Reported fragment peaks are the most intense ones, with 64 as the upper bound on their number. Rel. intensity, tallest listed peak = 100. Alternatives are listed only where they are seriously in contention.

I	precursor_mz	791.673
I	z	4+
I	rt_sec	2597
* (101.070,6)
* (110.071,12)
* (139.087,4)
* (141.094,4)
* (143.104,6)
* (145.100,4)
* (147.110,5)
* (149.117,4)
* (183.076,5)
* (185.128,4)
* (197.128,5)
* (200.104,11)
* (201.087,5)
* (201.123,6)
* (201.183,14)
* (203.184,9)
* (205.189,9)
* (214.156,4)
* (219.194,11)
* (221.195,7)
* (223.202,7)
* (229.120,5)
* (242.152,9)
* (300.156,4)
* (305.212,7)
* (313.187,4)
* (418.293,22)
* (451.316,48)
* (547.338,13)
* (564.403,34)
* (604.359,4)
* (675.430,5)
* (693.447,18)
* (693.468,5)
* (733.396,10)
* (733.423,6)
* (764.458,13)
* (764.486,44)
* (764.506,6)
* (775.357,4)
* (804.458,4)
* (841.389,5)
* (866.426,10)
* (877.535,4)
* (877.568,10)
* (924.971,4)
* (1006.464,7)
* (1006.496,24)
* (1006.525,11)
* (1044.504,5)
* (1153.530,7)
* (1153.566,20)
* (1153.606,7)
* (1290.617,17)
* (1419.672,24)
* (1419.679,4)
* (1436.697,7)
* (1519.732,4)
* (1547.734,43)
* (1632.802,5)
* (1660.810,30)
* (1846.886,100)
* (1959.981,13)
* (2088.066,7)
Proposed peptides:
* [+304.2054]-LEGEASDFHEQIADLQAQIAELK[+304.2054], 0.99
Intensity explained: 74%; Residues whose order the peaks leave open: A5-D7, A17-Q18
Matched peaks: {"101.070": "imm Q", "110.071": "imm H", "183.076": "int. EA-H2O", "185.128": "int. IA", "200.104": "int. QA", "201.087": "int. EA", "214.156": "int. QI-CO", "242.152": "int. QI", "300.156": "int. IAD", "305.212": "intact tag", "313.187": "int. QIA", "418.293": "b1", "451.316": "y1", "547.338": "b2", "564.403": "y2", "604.359": "b3", "675.430": "y3-H2O", "693.447": "y3", "733.396": "b4", "764.486": "y4", "866.426": "b13++", "877.568": "y5", "1006.496": "b7", "1044.504": "b16++", "1153.566": "b8", "1290.617": "b9", "1419.672": "b10", "1519.732": "a11", "1547.734": "b11", "1660.810": "b12", "1846.886": "b14", "1959.981": "b15"}

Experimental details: In terms of species, the sample is from Felis catus. Conditions of this sample: time: 7 days post-infection. The protein sample was treated with trypsin for digestion. Spectrometer: TripleTOF 5600.